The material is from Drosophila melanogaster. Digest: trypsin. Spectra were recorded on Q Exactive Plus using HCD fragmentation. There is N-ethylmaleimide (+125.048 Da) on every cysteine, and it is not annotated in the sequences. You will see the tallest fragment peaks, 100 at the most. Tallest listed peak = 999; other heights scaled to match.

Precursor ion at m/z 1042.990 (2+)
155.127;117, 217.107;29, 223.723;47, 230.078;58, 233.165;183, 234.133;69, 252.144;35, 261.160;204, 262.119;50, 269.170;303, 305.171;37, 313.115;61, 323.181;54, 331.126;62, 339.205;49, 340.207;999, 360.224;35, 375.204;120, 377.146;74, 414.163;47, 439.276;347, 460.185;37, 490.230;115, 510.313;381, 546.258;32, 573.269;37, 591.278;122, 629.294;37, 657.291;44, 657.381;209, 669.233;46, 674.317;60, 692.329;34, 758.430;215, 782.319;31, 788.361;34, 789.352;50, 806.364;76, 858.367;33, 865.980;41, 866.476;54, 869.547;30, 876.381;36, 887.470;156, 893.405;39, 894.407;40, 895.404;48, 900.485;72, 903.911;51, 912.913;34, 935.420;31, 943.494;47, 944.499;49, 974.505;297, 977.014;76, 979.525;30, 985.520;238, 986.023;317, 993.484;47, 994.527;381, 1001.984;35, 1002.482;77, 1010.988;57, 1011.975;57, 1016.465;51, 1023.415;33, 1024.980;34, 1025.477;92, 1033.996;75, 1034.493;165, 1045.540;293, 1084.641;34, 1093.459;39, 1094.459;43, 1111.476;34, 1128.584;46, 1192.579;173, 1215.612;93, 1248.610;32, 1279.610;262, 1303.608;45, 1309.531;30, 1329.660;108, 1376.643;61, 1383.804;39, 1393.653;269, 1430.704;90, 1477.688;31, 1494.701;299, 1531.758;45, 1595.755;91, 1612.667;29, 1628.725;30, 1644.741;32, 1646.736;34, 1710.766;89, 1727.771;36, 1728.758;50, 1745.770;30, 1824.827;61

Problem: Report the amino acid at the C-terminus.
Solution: K, that is, lysine.

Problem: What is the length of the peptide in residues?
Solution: Residue count: 19.

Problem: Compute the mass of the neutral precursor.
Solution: The neutral mass is 2083.965 Da, from (m/z − 1.00728) × 2.

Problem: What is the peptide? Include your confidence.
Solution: LFNDTTNSM[Oxidation]ASETFAVANK[Label:13C(6)15N(2)] (firm)

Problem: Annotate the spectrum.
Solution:
155.13 → y1
230.08 → int. ND
233.17 → a2
252.14 → y2-17
261.16 → b2
262.12 → int. FN
269.17 → y2
313.12 → int. NDT-18
323.18 → y3-17
331.13 → int. NDT
340.21 → y3
375.20 → b3
377.15 → int. FND
439.28 → y4
490.23 → b4
510.31 → y5
573.27 → b5-18
591.28 → b5
657.38 → y6
674.32 → b6-18
692.33 → b6
758.43 → y7
788.36 → b7-18
806.36 → b7
876.38 → b8-17
887.47 → y8
893.41 → b8
894.41 → b8+i
903.91 → y17-18(2+)
912.91 → y17(2+)
974.51 → y9
1010.99 → precursor-64(2+)
1023.42 → b9-17
1045.54 → y10
1093.46 → b10-18
1094.46 → b10-18+i
1111.48 → b10
1128.58 → y11-64
1192.58 → y11
1215.61 → y12-64
1279.61 → y12
1309.53 → b12-18
1329.66 → y13-64
1393.65 → y13
1430.70 → y14-64
1494.70 → y14
1531.76 → y15-64
1595.76 → y15
1710.77 → y16
1727.77 → b16-18
1728.76 → b16-17
1745.77 → b16
1824.83 → y17